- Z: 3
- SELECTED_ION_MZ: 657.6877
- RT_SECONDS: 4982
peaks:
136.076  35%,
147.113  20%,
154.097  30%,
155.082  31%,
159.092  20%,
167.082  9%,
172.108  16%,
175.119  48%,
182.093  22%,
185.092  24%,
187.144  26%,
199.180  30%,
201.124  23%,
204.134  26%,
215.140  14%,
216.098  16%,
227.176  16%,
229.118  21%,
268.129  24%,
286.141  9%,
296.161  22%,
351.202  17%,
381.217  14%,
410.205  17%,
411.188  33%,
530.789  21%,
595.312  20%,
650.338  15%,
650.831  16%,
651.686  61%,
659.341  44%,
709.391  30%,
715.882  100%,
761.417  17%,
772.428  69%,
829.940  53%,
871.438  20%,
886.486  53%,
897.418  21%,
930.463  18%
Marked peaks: 175.119 is y1 +R | 381.217 is y6++ | 530.789 is y9++ +LGE | 595.312 is y10++ +E | 659.341 is y11++ +Q | 715.882 is y12++ +L | 772.428 is y13++ +I | 829.940 is y14++ +D | 886.486 is y15++ +L | 930.463 is y8-NH3 | 650.338 is y11-H2O++ | 650.831 is y11-NH3++ | 182.093 is b2-H2O | 296.161 is b3-NH3 | 410.205 is b4-H2O | 411.188 is b4-NH3 | 172.108 is a2 | 651.686 is p-H2O+++ | 187.144 is int(TL-CO) | 199.180 is int(IL-CO) | 201.124 is int(LD-CO) | 215.140 is int(TL) | 227.176 is int(IL) | 229.118 is int(LD)
Candidate sequences:
#1 QALDILQELGETLESRR	firm
Chemical formula: C83H143N25O30 | Calculated monoisotopic mass: 1970.0433 Da | Matched intensity: 69% | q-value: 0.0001 | Protein: Uncharacterized protein (DPMN_109812, A0A9D4KBR0) | Location: 237-253 | Measured neutral mass: 1970.041 Da

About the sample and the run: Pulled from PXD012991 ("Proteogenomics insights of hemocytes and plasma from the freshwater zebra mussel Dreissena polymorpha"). The material is from Dreissena polymorpha. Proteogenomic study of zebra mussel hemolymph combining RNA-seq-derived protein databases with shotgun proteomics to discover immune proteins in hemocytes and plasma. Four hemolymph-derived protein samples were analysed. Proteolysis: trypsin. Source instrument: Q Exactive.